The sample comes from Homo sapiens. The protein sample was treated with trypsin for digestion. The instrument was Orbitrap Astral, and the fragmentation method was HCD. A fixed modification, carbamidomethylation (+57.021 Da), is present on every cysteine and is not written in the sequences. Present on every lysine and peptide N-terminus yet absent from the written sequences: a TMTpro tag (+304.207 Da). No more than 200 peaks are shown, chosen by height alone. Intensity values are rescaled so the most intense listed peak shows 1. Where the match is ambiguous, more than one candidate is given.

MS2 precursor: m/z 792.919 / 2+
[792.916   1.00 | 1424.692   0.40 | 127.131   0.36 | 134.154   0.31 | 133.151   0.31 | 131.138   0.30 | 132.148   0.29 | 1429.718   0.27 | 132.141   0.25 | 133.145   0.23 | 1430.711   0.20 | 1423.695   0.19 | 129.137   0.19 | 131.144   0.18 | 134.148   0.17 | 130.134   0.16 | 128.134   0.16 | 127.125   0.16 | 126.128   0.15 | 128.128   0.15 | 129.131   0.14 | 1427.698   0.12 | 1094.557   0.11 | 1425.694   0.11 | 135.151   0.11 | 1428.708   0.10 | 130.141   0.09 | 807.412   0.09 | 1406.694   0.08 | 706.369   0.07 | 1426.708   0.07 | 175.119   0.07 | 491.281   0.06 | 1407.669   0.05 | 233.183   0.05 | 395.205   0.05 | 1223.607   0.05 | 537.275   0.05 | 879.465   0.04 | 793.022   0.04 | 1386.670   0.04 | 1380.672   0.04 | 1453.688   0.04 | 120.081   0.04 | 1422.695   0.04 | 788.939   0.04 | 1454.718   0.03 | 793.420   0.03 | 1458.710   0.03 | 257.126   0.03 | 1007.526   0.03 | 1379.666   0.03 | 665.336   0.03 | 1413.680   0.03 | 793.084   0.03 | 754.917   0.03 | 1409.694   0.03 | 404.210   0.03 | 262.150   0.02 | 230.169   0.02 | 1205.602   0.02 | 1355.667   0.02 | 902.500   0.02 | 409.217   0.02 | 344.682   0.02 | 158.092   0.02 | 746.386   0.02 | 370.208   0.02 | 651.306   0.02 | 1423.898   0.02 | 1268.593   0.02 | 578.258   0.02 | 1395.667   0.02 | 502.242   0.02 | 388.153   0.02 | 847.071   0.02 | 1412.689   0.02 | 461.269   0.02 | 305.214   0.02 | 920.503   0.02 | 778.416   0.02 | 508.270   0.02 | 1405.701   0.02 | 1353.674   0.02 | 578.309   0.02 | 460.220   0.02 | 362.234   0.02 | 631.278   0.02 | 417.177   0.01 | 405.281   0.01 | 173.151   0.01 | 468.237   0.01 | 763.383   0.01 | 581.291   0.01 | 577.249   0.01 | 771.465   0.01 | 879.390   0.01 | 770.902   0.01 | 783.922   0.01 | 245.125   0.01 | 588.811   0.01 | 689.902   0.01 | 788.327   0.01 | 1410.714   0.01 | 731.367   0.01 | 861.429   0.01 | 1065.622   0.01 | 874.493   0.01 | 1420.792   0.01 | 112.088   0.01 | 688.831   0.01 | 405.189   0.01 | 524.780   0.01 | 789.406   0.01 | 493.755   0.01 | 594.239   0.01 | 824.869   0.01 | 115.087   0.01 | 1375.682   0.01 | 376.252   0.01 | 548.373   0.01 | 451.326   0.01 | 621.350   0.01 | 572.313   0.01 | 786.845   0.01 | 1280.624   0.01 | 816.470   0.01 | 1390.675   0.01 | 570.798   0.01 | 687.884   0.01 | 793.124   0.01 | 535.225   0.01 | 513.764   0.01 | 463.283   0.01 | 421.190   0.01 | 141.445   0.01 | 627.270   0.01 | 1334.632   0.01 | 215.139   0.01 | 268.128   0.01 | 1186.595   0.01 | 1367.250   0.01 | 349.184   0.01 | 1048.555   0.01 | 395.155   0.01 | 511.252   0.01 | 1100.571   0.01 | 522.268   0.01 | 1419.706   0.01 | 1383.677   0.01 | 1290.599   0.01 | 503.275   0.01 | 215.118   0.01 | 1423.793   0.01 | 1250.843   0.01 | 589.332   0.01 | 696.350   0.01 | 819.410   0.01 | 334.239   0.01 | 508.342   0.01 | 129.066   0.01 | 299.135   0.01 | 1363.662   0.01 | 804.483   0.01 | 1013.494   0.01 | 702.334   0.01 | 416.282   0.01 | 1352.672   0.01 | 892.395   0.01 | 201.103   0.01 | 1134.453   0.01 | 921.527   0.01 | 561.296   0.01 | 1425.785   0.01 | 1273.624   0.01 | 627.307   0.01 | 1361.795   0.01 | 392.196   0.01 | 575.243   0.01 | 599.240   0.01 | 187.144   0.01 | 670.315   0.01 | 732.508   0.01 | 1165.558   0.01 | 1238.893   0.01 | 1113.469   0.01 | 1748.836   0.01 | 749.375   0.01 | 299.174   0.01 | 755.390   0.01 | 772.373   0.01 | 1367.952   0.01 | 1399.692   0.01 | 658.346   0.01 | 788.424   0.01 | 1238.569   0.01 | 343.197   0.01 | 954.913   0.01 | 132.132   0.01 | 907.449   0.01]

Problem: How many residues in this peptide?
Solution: It contains 11 residues.

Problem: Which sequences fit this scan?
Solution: {"GESQTLQQFSR": "99%"}

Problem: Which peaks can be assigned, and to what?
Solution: 112.088 imm. R-NH3; 120.081 imm. F; 126.128 tag reporter; 127.125 tag reporter; 127.131 tag reporter; 128.128 tag reporter; 128.134 tag reporter; 129.131 tag reporter; 129.137 tag reporter; 130.134 tag reporter; 130.141 tag reporter; 131.138 tag reporter; 131.144 tag reporter; 132.141 tag reporter; 132.148 tag reporter; 133.145 tag reporter; 133.151 tag reporter; 134.148 tag reporter; 134.154 tag reporter; 135.151 tag reporter; 158.092 y1-NH3+; 175.119 y1+; 245.125 y2-NH3+; 262.150 y2+; 305.214 whole tag; 334.239 a1+; 343.197 int(QTL); 362.234 b1+; 370.208 int(LQQ); 392.196 y3-NH3+; 409.217 y3+; 463.283 a2+; 491.281 b2+; 537.275 y4+; 578.309 b3+; 665.336 y5+; 706.369 b4+; 778.416 y6+; 783.922 parent-H2O++; 789.406 b5-H2O+; 792.916 parent++; 807.412 b5+; 879.465 y7+; 902.500 b6-H2O+; 920.503 b6+; 1007.526 y8+; 1048.555 b7+; 1094.557 y9+; 1205.602 y10-H2O+; 1223.607 y10+; 1410.714 b10+

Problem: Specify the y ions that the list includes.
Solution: y1, y2, y3, y4, y5, y6, y7, y8, y9 and y10.

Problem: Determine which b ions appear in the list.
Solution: b1, b2, b3, b4, b5, b6, b7 and b10.

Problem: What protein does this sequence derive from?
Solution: Spectrin alpha chain, non-erythrocytic 1 (SPTAN1, Q13813), residues 1548 to 1558.

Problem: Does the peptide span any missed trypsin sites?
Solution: No.